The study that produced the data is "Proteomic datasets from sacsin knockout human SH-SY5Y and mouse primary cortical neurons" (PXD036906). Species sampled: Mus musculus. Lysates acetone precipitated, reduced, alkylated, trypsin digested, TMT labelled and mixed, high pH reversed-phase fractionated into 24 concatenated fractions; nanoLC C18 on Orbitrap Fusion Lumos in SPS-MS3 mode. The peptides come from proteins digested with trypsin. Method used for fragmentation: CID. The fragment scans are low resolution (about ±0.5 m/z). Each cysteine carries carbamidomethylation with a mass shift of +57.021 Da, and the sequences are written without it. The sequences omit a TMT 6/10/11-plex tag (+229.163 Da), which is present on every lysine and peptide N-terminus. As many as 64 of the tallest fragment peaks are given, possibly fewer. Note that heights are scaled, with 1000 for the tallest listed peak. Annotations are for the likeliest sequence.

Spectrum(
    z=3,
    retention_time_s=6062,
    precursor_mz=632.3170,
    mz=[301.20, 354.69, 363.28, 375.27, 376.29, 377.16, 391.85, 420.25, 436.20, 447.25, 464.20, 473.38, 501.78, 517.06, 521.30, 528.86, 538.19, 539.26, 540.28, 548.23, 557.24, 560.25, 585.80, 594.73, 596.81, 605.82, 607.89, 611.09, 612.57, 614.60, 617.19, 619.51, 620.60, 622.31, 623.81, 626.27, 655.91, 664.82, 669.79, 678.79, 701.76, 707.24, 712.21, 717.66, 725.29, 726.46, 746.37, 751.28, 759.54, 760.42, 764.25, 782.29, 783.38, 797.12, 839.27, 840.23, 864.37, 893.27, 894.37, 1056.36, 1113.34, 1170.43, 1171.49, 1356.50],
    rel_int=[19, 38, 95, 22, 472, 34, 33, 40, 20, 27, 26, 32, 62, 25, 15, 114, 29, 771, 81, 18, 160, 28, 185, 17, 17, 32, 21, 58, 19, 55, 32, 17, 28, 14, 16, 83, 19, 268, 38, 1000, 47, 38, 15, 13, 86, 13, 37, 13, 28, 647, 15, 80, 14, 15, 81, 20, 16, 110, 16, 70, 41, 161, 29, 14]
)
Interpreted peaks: {"678.79": "b11 2+", "539.26": "y2", "760.42": "b12 2+", "376.29": "y1", "585.80": "b10 2+ or y8-H2O 2+", "1170.43": "b10", "557.24": "b9 2+ or y7-H2O 2+", "528.86": "b8 2+", "893.27": "b7", "363.28": "y3 2+", "725.29": "y3", "626.27": "parent-H2O 3+", "839.27": "y5", "540.28": "y2 M+1", "782.29": "y4", "1056.36": "b8", "501.78": "y6 2+", "1113.34": "b9", "420.25": "y5 2+", "707.24": "b5", "669.79": "b11-H2O 2+", "377.16": "y1 M+1", "391.85": "y4 2+", "560.25": "b4", "447.25": "b7 2+", "840.23": "y5 M+1", "894.37": "b7 M+1", "1356.50": "b11", "783.38": "y4 M+1", "726.46": "y3 M+1"}
Proposed peptide: DGSAFGEYGGWYK (0.99)
Formula: C83[13C]8H125N17[15N]2O25
Theoretical neutral mass: 1893.9303 Da
Mass error: -0.6 ppm
Matched intensity: 81%
Cleavages seen: 8 of 12
Species: Mus musculus